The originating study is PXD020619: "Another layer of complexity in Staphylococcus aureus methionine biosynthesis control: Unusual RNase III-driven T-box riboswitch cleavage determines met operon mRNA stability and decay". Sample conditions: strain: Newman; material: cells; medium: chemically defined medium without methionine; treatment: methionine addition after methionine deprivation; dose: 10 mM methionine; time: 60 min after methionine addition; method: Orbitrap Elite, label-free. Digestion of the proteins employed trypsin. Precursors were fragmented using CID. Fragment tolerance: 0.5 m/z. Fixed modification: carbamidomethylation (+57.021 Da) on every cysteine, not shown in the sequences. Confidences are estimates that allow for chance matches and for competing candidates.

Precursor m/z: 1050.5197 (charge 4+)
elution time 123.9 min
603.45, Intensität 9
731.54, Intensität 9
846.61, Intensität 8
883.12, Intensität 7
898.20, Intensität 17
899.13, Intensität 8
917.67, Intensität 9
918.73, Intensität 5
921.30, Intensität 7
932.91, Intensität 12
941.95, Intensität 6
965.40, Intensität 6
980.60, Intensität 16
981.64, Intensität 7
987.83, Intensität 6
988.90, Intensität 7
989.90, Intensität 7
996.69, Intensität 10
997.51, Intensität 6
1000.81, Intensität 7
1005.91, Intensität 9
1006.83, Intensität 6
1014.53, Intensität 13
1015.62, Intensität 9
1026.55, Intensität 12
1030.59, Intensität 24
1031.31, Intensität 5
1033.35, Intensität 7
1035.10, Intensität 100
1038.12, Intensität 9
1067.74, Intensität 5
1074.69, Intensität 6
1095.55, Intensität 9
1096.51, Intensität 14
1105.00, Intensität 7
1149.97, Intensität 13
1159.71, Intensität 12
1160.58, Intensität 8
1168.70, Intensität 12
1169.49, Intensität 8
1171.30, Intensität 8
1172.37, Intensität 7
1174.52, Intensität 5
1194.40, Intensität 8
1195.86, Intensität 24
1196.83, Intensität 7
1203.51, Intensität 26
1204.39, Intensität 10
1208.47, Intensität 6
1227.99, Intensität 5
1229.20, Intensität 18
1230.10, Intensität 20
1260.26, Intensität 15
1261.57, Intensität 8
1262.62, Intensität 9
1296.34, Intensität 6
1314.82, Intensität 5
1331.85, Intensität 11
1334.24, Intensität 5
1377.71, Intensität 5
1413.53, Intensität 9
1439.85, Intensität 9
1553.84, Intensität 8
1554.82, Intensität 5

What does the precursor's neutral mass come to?
Applying (m/z − 1.00728) × 4 yields 4198.050 Da.

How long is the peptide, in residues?
The peptide is 36 residues long.

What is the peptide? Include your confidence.
VTNSITHNISQNEDKISQVVQWSNVAM(ox)EIADKWQNR (very strong)

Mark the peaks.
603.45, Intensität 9 y4
731.54, Intensität 9 y5
846.61, Intensität 8 y6
883.12, Intensität 7 n/a
898.20, Intensität 17 b16^2+
899.13, Intensität 8 n/a
917.67, Intensität 9 y7
918.73, Intensität 5 y7 iso1
921.30, Intensität 7 n/a
932.91, Intensität 12 n/a
941.95, Intensität 6 n/a
965.40, Intensität 6 n/a
980.60, Intensität 16 b9
981.64, Intensität 7 b9 iso1
987.83, Intensität 6 n/a
988.90, Intensität 7 n/a
989.90, Intensität 7 n/a
996.69, Intensität 10 y16^2+ or b18-H2O^2+
997.51, Intensität 6 n/a
1000.81, Intensität 7 n/a
1005.91, Intensität 9 b18^2+
1006.83, Intensität 6 n/a
1014.53, Intensität 13 b27^3+
1015.62, Intensität 9 n/a
1026.55, Intensität 12 n/a
1030.59, Intensität 24 y8
1031.31, Intensität 5 n/a
1033.35, Intensität 7 n/a
1035.10, Intensität 100 n/a
1038.12, Intensität 9 n/a
1067.74, Intensität 5 b10
1074.69, Intensität 6 n/a
1095.55, Intensität 9 n/a
1096.51, Intensität 14 n/a
1105.00, Intensität 7 n/a
1149.97, Intensität 13 y29^3+
1159.71, Intensität 12 y9
1160.58, Intensität 8 y9 iso1
1168.70, Intensität 12 b21^2+
1169.49, Intensität 8 n/a
1171.30, Intensität 8 n/a
1172.37, Intensität 7 n/a
1174.52, Intensität 5 n/a
1194.40, Intensität 8 n/a
1195.86, Intensität 24 n/a
1196.83, Intensität 7 n/a
1203.51, Intensität 26 y20^2+
1204.39, Intensität 10 n/a
1208.47, Intensität 6 n/a
1227.99, Intensität 5 n/a
1229.20, Intensität 18 y31^3+
1230.10, Intensität 20 n/a
1260.26, Intensität 15 n/a
1261.57, Intensität 8 n/a
1262.62, Intensität 9 n/a
1296.34, Intensität 6 n/a
1314.82, Intensität 5 y22-H2O^2+
1331.85, Intensität 11 n/a
1334.24, Intensität 5 n/a
1377.71, Intensität 5 y11
1413.53, Intensität 9 n/a
1439.85, Intensität 9 n/a
1553.84, Intensität 8 b14
1554.82, Intensität 5 b14 iso1